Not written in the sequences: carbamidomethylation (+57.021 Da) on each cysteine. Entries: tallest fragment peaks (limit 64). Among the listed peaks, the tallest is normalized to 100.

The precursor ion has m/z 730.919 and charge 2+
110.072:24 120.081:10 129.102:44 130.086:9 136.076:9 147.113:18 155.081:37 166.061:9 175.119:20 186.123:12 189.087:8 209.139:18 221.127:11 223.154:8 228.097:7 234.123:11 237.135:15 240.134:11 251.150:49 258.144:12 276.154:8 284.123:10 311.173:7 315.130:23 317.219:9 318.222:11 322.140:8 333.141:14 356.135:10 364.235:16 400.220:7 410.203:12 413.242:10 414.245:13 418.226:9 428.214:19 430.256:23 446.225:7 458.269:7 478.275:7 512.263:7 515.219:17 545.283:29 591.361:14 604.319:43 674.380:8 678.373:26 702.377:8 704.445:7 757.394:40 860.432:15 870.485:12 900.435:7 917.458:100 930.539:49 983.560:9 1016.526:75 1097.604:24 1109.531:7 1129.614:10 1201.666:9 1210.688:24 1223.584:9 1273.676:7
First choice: LHINLIPNKQDR
How sure: confident
Not ruled out: none found
PTMs: none
Formula: C64H109N21O18
Monoisotopic mass: 1459.8259 Da
Explained intensity: 24%
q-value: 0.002
Species: Homo sapiens
Termini: one end was not made by the enzyme
Residues the ladder does not order: P7-N8, K9-D11
What each peak is: 110.072 imm. H; 175.119 y1; 223.154 a2; 251.150 b2; 364.235 b3; 458.269 b8²⁺; 478.275 b4; 591.361 b5; 674.380 y11²⁺; 704.445 b6; 757.394 y6; 870.485 y7; 983.560 y8; 1097.604 y9; 1210.688 y10

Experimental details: The sample under study is from Homo sapiens. Sample details: material: medulla oblongata; clinical group: normal. Cleaved with trypsin. The measurements used Q Exactive HF as the mass spectrometer and HCD for fragmentation.